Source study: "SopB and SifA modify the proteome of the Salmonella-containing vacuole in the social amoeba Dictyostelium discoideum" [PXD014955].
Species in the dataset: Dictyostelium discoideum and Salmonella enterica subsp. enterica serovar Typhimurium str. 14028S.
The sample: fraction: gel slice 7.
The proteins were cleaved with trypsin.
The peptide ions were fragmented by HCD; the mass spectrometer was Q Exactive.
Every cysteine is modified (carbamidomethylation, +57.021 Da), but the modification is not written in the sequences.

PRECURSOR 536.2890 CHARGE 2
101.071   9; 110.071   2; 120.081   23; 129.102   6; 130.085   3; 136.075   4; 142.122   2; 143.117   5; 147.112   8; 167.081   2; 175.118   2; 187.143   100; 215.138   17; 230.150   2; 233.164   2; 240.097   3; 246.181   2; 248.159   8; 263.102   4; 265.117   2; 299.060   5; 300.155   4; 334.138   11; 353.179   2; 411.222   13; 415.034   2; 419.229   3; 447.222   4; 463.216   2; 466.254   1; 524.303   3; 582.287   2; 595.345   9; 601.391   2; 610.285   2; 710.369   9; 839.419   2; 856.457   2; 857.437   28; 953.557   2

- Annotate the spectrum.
  147.112: y(1), 248.159: y(2), 411.222: y(3), 524.303: y(4), 595.345: y(5), 710.369: y(6), 857.437: y(7), 215.138: b(2), 129.102: y(1)-18, 130.085: y(1)-17, 230.150: y(2)-18, 839.419: y(7)-18, 187.143: a(2), 263.102: internal FN(deam), 265.117: internal YT, 300.155: internal N(deam)AL, 334.138: internal FN(deam)A, 447.222: internal LFN(deam)A, 463.216: internal N(deam)ALY, 120.081: imm F, 136.075: imm Y

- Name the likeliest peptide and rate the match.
  TLFN(deam)ALYTK
Assignment confidence: 0.99